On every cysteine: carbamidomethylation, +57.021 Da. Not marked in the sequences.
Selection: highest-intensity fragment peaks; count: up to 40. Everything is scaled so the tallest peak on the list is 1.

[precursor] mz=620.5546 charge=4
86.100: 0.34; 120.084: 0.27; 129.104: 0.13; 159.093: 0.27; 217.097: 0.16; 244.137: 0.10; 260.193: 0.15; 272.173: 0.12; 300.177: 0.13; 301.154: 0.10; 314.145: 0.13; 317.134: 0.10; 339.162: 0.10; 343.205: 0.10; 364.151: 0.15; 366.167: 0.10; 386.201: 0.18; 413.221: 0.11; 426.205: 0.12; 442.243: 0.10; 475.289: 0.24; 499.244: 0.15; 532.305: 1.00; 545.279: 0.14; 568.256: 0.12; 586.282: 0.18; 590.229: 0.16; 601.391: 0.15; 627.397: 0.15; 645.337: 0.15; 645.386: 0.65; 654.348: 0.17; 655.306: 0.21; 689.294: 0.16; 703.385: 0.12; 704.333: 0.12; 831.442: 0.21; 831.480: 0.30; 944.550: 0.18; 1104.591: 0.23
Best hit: AAEGGLSSPEFSELCIWLGSQIK, probability 0.90
Mods: only the fixed ones; Molecular formula: C110H171N27O36S; Theoretical neutral mass: 2478.2101 Da; Precursor error: -8.4 ppm; From protein: Protein FAM98B (FAM98B, Q52LJ0); Protein positions: 38-60; Observed mass: 2478.189 Da
Ion assignments: y2 (260.19), y4 (475.29), y5 (532.31), y6 (645.39), y7 (831.48), y8 (944.55), y9 (1104.59), b6 (499.24), b7 (586.28), b8-H2O (655.31), internal LGSQ (386.20), imm W (159.09)

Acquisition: organism=Homo sapiens. Sample conditions: strain: 201B7 induced pluripotent stem cell line (passage 32); material: cell lysate tryptic digest. enzyme=trypsin. Spectra were acquired on TripleTOF 5600.